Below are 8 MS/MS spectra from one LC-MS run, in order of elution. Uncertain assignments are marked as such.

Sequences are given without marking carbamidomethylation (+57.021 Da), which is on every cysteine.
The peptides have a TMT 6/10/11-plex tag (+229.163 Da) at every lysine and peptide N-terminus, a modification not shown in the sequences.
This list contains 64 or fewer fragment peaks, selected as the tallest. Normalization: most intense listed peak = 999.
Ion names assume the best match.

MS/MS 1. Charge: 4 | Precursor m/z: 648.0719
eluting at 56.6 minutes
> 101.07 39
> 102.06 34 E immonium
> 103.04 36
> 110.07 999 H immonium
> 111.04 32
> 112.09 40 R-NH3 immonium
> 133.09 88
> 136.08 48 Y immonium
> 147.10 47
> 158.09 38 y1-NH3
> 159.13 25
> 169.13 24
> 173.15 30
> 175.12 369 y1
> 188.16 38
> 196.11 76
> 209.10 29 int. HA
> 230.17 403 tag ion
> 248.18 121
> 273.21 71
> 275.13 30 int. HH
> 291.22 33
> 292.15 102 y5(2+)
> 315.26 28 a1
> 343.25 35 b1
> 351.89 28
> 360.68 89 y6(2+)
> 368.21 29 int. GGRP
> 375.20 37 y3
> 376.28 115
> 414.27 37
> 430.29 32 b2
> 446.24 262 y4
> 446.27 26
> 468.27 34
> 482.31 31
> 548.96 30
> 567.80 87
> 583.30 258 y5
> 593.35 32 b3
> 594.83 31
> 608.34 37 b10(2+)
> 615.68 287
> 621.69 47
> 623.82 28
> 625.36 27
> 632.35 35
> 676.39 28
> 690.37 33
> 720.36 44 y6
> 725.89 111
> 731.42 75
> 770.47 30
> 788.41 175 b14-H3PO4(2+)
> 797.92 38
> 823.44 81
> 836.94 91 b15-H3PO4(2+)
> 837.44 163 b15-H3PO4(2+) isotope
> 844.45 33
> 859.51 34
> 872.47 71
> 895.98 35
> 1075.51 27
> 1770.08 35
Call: LSYAGGRPPSYAGS[Phospho]PVHHAAER - 0.90

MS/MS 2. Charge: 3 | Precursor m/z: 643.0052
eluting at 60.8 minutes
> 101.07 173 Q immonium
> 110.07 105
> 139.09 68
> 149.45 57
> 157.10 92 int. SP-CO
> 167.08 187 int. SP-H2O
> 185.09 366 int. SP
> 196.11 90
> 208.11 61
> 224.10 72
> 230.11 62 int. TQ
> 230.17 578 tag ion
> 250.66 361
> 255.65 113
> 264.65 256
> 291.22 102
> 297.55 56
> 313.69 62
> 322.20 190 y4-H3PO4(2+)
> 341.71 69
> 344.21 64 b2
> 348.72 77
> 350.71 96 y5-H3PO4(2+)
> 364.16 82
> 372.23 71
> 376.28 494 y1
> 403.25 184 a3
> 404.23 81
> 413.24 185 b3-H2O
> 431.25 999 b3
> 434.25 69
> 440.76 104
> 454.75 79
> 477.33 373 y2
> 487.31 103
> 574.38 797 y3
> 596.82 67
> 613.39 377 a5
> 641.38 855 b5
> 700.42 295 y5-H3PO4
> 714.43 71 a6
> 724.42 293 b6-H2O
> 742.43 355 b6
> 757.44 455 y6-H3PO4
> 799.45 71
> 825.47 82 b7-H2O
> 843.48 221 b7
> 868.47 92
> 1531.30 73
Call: GGSPLTTTQGGS[Phospho]PTK - 0.99

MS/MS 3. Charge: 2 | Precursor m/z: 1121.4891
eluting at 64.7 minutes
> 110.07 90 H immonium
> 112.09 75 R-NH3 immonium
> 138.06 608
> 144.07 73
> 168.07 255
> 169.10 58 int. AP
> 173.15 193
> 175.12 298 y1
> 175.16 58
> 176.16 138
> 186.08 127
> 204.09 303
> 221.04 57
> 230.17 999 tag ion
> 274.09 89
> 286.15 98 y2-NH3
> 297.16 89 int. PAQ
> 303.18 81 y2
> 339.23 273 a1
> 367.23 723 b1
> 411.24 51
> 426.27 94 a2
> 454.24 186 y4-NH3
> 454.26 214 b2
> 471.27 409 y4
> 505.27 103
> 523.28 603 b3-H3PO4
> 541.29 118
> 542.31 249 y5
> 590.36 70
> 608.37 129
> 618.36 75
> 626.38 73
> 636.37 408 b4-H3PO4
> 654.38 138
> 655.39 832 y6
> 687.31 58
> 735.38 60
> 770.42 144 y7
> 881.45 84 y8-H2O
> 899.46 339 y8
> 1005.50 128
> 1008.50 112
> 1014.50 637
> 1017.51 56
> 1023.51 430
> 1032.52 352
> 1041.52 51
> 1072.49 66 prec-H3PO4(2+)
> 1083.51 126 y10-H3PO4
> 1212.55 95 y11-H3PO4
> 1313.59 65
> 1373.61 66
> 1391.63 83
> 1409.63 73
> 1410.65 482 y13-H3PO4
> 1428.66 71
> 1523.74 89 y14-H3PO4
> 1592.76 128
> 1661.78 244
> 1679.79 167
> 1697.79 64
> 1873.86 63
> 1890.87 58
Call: HSS[Phospho]LPTES[Phospho]DEDIAPAQR - 0.80; or HSSLPT[Phospho]ES[Phospho]DEDIAPAQR - 0.15
These differ only in where the modification sits.

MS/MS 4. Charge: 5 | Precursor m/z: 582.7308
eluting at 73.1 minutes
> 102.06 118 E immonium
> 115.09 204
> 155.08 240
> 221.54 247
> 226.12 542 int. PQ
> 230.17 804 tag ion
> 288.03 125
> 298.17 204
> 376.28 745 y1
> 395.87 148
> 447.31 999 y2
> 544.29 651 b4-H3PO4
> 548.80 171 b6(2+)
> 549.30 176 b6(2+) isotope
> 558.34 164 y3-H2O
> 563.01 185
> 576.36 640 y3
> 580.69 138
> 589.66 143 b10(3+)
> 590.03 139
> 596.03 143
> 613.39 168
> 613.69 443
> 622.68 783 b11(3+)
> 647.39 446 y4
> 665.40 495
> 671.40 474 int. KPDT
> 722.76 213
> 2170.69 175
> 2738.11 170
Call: SASS[Phospho]PKPDTKVPQATAEAK - 0.60; or SAS[Phospho]SPKPDTKVPQATAEAK - 0.20; or S[Phospho]ASSPKPDTKVPQATAEAK - 0.05
These differ only in where the modification sits.

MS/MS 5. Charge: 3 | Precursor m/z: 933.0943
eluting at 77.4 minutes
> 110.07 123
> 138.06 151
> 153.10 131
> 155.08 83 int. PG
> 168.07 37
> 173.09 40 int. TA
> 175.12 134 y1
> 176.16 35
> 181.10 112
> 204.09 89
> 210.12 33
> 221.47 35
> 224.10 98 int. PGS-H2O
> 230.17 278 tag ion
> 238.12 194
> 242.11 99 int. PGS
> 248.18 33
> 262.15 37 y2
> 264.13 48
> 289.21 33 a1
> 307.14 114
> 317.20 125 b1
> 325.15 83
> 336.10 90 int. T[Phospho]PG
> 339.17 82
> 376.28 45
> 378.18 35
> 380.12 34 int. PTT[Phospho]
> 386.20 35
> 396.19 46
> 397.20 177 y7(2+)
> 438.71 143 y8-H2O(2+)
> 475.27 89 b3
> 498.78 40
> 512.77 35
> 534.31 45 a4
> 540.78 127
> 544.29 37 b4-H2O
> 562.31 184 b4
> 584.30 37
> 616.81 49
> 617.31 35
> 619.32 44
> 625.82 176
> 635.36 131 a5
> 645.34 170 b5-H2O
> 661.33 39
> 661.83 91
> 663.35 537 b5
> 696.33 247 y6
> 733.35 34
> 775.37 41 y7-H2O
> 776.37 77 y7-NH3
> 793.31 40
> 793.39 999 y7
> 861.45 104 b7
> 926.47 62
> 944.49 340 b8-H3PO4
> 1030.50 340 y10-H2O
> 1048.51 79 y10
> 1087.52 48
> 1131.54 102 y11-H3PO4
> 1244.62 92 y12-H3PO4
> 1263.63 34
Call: SGTSTPTT[Phospho]PGSTAIT[Phospho]PGTPPSYSSR - 0.60; or SGTSTPTT[Phospho]PGSTAITPGT[Phospho]PPSYSSR - 0.15; or SGTSTPTTPGS[Phospho]TAIT[Phospho]PGTPPSYSSR - 0.10; or SGTSTPTTPGST[Phospho]AIT[Phospho]PGTPPSYSSR - 0.05
These differ only in where the modification sits.

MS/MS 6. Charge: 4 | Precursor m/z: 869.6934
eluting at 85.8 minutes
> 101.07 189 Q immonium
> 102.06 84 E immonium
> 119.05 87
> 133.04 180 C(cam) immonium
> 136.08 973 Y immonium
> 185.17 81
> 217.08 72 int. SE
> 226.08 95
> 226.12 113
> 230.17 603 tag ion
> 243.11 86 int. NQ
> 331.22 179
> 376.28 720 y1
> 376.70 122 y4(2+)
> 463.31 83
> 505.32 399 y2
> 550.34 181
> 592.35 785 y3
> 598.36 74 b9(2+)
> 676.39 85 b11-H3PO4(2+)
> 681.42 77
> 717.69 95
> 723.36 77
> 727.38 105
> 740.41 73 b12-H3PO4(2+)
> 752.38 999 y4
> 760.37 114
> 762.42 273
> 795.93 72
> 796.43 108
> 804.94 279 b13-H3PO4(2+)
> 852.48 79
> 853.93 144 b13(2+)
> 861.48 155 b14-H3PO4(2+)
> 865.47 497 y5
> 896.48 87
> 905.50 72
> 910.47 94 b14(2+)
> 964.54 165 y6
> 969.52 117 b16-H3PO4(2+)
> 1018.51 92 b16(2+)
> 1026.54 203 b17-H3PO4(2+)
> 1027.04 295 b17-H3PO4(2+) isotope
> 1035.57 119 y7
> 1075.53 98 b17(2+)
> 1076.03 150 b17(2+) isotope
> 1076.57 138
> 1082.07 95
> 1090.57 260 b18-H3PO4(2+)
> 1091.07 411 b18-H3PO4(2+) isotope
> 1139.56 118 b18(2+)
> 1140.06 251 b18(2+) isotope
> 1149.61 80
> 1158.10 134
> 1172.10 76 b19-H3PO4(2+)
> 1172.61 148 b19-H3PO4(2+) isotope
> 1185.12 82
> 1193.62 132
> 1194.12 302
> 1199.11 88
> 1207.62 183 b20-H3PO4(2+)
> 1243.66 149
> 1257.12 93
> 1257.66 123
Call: RRPVSVSPSSS[Phospho]QEISENQYAVICSEK - 0.45; or RRPVSVSPSS[Phospho]SQEISENQYAVICSEK - 0.30; or RRPVSVS[Phospho]PSSSQEISENQYAVICSEK - 0.15
These differ only in where the modification sits.

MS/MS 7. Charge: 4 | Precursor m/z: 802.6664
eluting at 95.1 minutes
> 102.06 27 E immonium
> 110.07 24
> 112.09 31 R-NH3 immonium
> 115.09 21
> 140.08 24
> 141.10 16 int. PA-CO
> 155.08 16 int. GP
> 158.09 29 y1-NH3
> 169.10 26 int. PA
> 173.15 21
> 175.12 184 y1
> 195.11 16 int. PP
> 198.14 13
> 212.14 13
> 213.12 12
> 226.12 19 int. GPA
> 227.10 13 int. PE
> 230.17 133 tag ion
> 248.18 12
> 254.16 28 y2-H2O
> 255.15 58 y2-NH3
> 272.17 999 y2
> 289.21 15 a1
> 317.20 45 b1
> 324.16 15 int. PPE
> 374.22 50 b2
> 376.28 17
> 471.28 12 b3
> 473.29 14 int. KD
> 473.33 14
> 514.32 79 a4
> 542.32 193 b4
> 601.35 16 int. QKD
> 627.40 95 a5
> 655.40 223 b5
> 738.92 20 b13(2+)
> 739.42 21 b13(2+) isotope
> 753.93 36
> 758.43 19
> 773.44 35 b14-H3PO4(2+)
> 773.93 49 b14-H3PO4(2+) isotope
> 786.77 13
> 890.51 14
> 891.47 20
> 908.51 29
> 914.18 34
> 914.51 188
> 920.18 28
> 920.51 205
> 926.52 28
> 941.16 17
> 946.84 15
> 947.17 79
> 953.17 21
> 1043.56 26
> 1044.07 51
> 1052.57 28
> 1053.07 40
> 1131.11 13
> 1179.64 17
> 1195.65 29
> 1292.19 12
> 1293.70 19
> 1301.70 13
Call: SGPALPPEGTLARS[Phospho]PSIDS[Phospho]IQKDPR - 0.45; or SGPALPPEGTLARS[Phospho]PS[Phospho]IDSIQKDPR - 0.35; or something else - 0.20
These differ only in where the modification sits.

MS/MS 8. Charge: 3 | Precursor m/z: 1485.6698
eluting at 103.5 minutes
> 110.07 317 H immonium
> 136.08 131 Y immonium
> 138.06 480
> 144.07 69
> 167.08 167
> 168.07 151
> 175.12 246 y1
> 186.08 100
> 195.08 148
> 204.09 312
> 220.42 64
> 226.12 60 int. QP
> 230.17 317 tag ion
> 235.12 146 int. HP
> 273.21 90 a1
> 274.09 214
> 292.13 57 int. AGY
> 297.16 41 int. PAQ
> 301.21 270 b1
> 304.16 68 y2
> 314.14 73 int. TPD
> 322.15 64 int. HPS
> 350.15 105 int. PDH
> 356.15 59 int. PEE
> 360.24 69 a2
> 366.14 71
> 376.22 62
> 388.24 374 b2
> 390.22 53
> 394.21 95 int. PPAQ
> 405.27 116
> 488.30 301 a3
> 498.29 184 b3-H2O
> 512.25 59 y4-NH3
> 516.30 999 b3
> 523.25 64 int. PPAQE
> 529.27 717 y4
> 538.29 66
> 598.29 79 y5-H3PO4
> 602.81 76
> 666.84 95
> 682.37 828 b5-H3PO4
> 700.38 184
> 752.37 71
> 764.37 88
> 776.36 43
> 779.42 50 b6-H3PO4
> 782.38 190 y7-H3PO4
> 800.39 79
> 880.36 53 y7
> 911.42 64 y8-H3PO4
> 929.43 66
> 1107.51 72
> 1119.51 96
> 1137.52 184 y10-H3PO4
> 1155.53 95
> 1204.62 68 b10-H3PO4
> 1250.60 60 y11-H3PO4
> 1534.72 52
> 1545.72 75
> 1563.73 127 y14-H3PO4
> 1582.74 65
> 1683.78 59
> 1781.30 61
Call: ASQPS[Phospho]PPAQEAGYSTLAQSYTPDHPSELPEEPSS[Phospho]PQER - 0.90

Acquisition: Sampled organism(s): Mus musculus. The proteins had been digested by trypsin. Fragmentation used: HCD.